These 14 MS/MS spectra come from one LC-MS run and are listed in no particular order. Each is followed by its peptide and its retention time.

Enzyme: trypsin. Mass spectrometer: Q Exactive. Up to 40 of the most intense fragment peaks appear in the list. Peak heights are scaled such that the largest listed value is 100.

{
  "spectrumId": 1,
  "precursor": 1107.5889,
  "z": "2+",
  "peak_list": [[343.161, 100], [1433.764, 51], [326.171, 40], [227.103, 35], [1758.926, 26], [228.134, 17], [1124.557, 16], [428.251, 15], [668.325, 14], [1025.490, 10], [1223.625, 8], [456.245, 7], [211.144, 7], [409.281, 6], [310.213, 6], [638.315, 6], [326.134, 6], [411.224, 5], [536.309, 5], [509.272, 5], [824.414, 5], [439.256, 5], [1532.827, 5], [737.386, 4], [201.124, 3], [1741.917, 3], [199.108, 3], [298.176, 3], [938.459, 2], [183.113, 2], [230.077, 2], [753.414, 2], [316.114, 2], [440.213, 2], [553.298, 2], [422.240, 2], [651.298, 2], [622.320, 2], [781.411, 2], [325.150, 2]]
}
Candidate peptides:
1) INDIPEVPLVVSNSVESFQK (secure)
Interpreted peaks: 199.108: internal PE-CO, 211.144: internal IP, 227.103: internal PE, 228.134: b2, 230.077: internal ND, 310.213: internal VPL, 325.150: b3-H2O, 326.134: b3-NH3, 326.171: internal DIP, 343.161: b3, 409.281: internal VPLV, 422.240: y3, 428.251: a4, 439.256: internal IPEV, 440.213: internal NDIP, 456.245: b4, 509.272: y4, 536.309: internal PEVPL, 553.298: b5, 638.315: y5, 737.386: y6, 753.414: a7, 781.411: b7, 824.414: y7, 938.459: y8, 1025.490: y9, 1124.557: y10, 1223.625: y11, 1433.764: y13, 1532.827: y14, 1758.926: y16
RT (min): 92.8

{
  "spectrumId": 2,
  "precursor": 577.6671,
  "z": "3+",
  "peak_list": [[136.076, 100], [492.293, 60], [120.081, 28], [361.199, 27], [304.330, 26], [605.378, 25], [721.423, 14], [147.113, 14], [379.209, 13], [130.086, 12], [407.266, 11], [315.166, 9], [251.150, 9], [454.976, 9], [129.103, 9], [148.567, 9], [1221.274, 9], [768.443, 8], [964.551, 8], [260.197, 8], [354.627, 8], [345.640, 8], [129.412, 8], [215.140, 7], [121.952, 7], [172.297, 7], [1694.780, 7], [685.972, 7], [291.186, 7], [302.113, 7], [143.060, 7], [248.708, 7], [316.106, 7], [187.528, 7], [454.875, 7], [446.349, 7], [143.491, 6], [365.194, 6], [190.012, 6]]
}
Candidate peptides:
1) HLQIIYEINSIFLK (secure)
Interpreted peaks: 120.081: imm. F, 129.103: y1-H2O, 130.086: y1-NH3, 136.076: imm. Y, 147.113: y1, 251.150: b2, 260.197: y2, 315.166: internal INS, 361.199: b3-H2O, 379.209: b3, 407.266: y3, 492.293: b4, 605.378: b5, 721.423: y6, 768.443: b6
RT (min): 99.7

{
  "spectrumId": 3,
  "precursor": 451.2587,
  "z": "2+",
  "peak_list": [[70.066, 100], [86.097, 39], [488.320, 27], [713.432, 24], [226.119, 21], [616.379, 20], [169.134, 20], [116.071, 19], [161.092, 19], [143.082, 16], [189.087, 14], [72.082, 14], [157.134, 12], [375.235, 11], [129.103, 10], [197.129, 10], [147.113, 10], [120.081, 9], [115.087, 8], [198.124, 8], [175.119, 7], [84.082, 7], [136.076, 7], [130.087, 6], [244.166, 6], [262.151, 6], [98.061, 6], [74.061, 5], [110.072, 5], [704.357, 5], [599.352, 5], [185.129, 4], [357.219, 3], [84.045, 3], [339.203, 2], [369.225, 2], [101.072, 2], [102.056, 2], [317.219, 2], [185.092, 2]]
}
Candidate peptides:
1) STPQILSR (secure)
Interpreted peaks: 70.066: imm. P, 74.061: imm. T, 84.045: imm. Q-NH3, 86.097: imm. L/I, 101.072: imm. Q, 161.092: a2, 175.119: y1, 189.087: b2, 198.124: internal PQ-CO, 226.119: internal PQ, 262.151: y2, 339.203: internal PQI, 357.219: y6²⁺, 375.235: y3, 488.320: y4, 599.352: y5-NH3, 616.379: y5, 713.432: y6
RT (min): 40.9

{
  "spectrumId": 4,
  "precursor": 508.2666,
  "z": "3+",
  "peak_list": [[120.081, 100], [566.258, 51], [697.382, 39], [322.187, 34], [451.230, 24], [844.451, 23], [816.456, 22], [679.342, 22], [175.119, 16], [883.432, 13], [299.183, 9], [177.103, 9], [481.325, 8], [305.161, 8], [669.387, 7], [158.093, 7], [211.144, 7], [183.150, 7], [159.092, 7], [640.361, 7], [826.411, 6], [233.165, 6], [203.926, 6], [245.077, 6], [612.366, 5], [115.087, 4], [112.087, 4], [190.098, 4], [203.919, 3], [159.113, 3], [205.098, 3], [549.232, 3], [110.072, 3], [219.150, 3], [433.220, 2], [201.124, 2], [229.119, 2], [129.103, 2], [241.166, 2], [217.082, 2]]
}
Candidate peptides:
1) AARPLMGFIDEFR (secure)
Interpreted peaks: 112.087: imm. R-NH3, 115.087: a2, 120.081: imm. F, 158.093: y1-NH3, 175.119: y1, 177.103: internal GF-CO, 183.150: internal PL-CO, 201.124: internal ID-CO, 205.098: internal GF, 211.144: internal PL, 217.082: internal DE-CO, 229.119: internal ID, 245.077: internal DE, 299.183: b3, 305.161: y2-NH3, 322.187: y2, 433.220: y3-H2O, 451.230: y3, 549.232: y4-NH3, 566.258: y4, 612.366: a6, 640.361: b6, 669.387: a7, 679.342: y5, 697.382: b7, 816.456: a8, 826.411: y6, 844.451: b8, 883.432: y7
RT (min): 84.8

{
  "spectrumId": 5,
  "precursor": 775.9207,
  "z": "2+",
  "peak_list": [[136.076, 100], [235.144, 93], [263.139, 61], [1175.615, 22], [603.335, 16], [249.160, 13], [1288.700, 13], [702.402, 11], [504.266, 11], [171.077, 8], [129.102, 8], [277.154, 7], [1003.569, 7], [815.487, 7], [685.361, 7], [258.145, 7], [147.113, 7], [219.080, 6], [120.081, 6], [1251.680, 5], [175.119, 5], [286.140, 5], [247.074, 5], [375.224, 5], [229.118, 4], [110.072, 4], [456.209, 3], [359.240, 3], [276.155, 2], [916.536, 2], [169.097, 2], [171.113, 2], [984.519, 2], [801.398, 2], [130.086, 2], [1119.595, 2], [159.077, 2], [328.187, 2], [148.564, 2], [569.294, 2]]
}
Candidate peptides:
1) VYLGDSTLVVEVEK (secure)
Interpreted peaks: 129.102: y1-H2O, 130.086: y1-NH3, 136.076: imm. Y, 147.113: y1, 171.113: internal LG, 229.118: internal VE, 235.144: a2, 249.160: internal YL-CO, 258.145: y2-H2O, 263.139: b2, 276.155: y2, 277.154: internal YL, 286.140: internal LGD, 328.187: internal VVE, 375.224: y3, 504.266: y4, 603.335: y5, 702.402: y6, 815.487: y7, 916.536: y8, 1003.569: y9, 1175.615: y11, 1288.700: y12
RT (min): 73.2

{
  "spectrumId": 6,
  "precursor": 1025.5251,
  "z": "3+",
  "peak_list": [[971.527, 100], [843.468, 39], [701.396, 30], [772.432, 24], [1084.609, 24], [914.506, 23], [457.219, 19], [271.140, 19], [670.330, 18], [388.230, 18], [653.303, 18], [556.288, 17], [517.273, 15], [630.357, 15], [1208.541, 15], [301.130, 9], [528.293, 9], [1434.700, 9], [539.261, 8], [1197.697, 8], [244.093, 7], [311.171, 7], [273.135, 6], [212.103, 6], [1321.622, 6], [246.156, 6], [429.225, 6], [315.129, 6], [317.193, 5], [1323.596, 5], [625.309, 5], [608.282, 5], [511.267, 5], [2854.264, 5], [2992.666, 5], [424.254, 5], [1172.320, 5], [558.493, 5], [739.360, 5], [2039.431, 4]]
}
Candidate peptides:
1) GVNWVNPEDPNVIAENELLGAAAAIEAAAR (secure)
Interpreted peaks: 212.103: internal NP, 244.093: internal EN, 246.156: y2, 271.140: b3, 273.135: internal NW-CO, 301.130: internal NW, 311.171: internal VNP, 315.129: internal AEN, 317.193: y3, 388.230: y4, 424.254: internal PNVI, 429.225: a4, 457.219: b4, 517.273: y5, 528.293: a5, 539.261: b5-NH3, 556.288: b5, 630.357: y6, 653.303: b6-NH3, 670.330: b6, 701.396: y7, 772.432: y8, 843.468: y9, 914.506: y10, 971.527: y11, 1084.609: y12, 1197.697: y13, 1321.622: b12, 1434.700: b13
RT (min): 119.7

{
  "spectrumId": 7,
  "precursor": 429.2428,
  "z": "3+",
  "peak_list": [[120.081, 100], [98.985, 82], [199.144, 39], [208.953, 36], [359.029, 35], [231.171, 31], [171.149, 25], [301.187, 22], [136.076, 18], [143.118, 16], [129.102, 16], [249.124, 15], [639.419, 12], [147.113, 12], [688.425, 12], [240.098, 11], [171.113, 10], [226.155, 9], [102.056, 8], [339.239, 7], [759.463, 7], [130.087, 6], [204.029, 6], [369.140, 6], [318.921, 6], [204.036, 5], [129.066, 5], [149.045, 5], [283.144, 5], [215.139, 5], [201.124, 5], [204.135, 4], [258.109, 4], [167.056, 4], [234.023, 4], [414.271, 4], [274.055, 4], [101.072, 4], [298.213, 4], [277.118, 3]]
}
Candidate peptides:
1) FEQEIPKLPGK (secure)
Interpreted peaks: 101.072: imm. Q, 102.056: imm. E, 120.081: imm. F, 129.102: y1-H2O, 130.087: y1-NH3, 147.113: y1, 204.135: y2, 249.124: a2, 277.118: b2, 301.187: y3, 339.239: internal IPK, 414.271: y4, 639.419: y6
RT (min): 54.0

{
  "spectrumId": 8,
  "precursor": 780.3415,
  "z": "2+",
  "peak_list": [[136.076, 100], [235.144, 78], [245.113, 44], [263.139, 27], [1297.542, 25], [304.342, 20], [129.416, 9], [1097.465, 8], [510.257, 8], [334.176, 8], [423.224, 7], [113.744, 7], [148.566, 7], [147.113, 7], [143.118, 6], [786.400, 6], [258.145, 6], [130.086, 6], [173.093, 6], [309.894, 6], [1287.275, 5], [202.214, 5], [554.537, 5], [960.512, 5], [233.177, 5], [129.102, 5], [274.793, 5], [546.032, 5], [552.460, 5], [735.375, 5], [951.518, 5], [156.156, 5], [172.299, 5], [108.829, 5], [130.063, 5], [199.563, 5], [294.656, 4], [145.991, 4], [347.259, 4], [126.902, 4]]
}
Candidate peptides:
1) YVAEDDDELSFEK (secure)
Interpreted peaks: 129.102: y1-H2O, 130.086: y1-NH3, 136.076: imm. Y, 147.113: y1, 235.144: a2, 258.145: y2-H2O, 263.139: b2, 334.176: b3, 423.224: y3, 510.257: y4, 1097.465: y9, 1297.542: y11
RT (min): 58.1

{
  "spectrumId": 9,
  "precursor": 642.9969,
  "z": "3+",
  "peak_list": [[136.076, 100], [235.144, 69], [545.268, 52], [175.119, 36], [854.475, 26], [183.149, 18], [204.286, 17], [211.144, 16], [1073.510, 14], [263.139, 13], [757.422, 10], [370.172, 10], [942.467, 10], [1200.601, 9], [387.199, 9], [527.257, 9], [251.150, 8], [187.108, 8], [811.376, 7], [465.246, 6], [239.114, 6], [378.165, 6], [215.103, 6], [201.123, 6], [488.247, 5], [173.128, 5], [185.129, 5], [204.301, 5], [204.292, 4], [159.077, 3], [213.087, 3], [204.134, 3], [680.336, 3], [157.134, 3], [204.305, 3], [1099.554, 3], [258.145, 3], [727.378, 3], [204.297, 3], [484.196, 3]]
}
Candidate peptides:
1) YVDVIHTNMPLVGTPDR (secure)
Interpreted peaks: 136.076: imm. Y, 159.077: internal GT, 175.119: y1, 183.149: internal PL-CO, 187.108: internal VD-CO, 211.144: internal PL, 213.087: internal PD, 215.103: internal VD, 235.144: a2, 239.114: internal HT, 251.150: internal IH, 258.145: internal VGT, 263.139: b2, 370.172: y3-NH3, 378.165: b3, 387.199: y3, 465.246: internal DVIH, 484.196: internal HTNM, 488.247: y4, 527.257: y5-H2O, 545.268: y5, 727.378: b6, 757.422: y7, 854.475: y8, 942.467: b8, 1073.510: b9, 1099.554: y10, 1200.601: y11
RT (min): 70.3

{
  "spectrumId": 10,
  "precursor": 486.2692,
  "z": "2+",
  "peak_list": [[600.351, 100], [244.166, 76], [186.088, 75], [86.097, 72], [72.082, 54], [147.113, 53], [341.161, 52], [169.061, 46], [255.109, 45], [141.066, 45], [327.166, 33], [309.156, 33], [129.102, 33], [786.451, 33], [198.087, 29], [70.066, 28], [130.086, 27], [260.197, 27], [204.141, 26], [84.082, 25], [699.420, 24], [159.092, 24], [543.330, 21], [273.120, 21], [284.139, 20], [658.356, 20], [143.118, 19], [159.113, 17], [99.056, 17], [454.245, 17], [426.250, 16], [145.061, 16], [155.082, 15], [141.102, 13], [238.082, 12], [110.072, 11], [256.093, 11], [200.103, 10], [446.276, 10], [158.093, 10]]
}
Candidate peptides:
1) ANSVGPWIK (secure)
Interpreted peaks: 70.066: imm. P, 72.082: imm. V, 84.082: imm. K-NH3, 86.097: imm. L/I, 129.102: y1-H2O, 130.086: y1-NH3, 147.113: y1, 155.082: internal GP, 158.093: a2, 159.092: imm. W, 169.061: b2-NH3, 186.088: b2, 255.109: b3-H2O, 256.093: b3-NH3, 260.197: y2, 273.120: b3, 284.139: internal PW, 341.161: internal GPW, 446.276: y3, 454.245: internal GPWI, 543.330: y4, 600.351: y5, 699.420: y6, 786.451: y7
RT (min): 54.2

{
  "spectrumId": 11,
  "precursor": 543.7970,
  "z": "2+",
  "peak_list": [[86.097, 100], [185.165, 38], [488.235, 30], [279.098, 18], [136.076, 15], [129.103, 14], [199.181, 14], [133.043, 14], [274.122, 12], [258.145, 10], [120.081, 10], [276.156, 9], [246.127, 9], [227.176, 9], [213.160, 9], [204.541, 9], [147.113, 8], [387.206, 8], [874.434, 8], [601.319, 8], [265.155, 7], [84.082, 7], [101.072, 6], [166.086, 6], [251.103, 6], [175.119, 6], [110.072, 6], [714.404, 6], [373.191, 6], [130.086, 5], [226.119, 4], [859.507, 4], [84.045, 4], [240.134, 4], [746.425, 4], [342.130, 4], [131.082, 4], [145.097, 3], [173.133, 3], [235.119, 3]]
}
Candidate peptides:
1) LVC(+57.02)LLPDEK (secure)
Interpreted peaks: 84.045: imm. E-H2O, 84.082: imm. K-NH3, 86.097: imm. L/I, 129.103: y1-H2O, 130.086: y1-NH3, 133.043: imm. C(cam), 147.113: y1, 185.165: a2, 199.181: internal LL-CO, 213.160: b2, 227.176: internal LL, 246.127: internal C(+57.02)L-CO, 258.145: y2-H2O, 274.122: internal C(+57.02)L, 276.156: y2, 342.130: internal PDE, 373.191: b3, 387.206: internal C(+57.02)LL, 488.235: y4, 601.319: y5, 714.404: y6, 874.434: y7
RT (min): 62.6

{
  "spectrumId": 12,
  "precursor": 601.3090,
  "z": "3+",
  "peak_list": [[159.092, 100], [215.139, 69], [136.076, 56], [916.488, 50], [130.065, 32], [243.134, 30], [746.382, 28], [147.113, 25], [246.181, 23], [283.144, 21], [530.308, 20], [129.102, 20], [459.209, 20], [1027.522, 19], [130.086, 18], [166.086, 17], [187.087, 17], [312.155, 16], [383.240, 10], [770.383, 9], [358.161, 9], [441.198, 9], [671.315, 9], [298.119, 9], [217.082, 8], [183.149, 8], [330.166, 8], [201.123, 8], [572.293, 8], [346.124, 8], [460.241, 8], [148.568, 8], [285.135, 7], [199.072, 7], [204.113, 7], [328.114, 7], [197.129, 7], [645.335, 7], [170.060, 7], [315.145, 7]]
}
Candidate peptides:
1) LEDTLWQGLTDFHVK (secure)
Interpreted peaks: 129.102: y1-H2O, 130.086: y1-NH3, 147.113: y1, 159.092: imm. W, 199.072: internal DT-H2O, 215.139: a2, 217.082: internal DT, 243.134: b2, 246.181: y2, 285.135: internal FH, 315.145: internal WQ, 328.114: internal EDT-H2O, 330.166: a3, 346.124: internal EDT, 358.161: b3, 383.240: y3, 441.198: b4-H2O, 459.209: b4, 530.308: y4, 572.293: b5, 645.335: y5, 746.382: y6, 916.488: y8, 1027.522: y9-NH3
RT (min): 90.6

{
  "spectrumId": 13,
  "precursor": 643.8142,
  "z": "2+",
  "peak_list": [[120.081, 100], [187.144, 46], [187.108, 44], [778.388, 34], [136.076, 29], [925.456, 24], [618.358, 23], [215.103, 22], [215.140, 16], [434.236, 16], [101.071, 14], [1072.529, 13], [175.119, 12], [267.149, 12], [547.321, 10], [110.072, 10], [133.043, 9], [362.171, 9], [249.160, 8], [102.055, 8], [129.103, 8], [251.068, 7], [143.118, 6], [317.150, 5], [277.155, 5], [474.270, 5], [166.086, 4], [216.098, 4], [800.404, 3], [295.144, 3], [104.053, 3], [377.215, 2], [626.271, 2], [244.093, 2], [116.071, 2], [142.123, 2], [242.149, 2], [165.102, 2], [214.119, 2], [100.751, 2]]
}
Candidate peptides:
1) DVFFC(+57.02)ALGTTR (secure)
Interpreted peaks: 120.081: imm. F, 133.043: imm. C(cam), 175.119: y1, 187.108: a2, 215.103: b2, 242.149: internal ALG, 267.149: internal FF-CO, 295.144: internal FF, 362.171: b3, 377.215: y3, 434.236: y4, 547.321: y5, 618.358: y6, 778.388: y7, 925.456: y8, 1072.529: y9
RT (min): 77.0

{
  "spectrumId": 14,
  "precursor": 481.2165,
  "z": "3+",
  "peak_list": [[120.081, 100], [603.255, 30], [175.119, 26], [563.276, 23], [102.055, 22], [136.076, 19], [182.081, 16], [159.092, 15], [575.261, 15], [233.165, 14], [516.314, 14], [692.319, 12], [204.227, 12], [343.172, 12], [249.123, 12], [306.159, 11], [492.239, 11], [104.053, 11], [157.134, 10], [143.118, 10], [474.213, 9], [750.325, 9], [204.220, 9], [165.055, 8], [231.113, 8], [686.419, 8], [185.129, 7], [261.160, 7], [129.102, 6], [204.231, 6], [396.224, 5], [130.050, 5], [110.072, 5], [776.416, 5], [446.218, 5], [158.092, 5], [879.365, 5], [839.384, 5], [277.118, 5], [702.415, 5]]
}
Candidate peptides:
1) RGEMEFEAWMR (secure)
Interpreted peaks: 102.055: imm. E, 104.053: imm. M, 120.081: imm. F, 158.092: y1-NH3, 159.092: imm. W, 175.119: y1, 249.123: internal EF-CO, 277.118: internal EF, 306.159: y2, 343.172: b3, 446.218: a4, 474.213: b4, 492.239: y3, 563.276: y4, 575.261: a5, 603.255: b5, 692.319: y5, 750.325: b6, 839.384: y6, 879.365: b7
RT (min): 72.1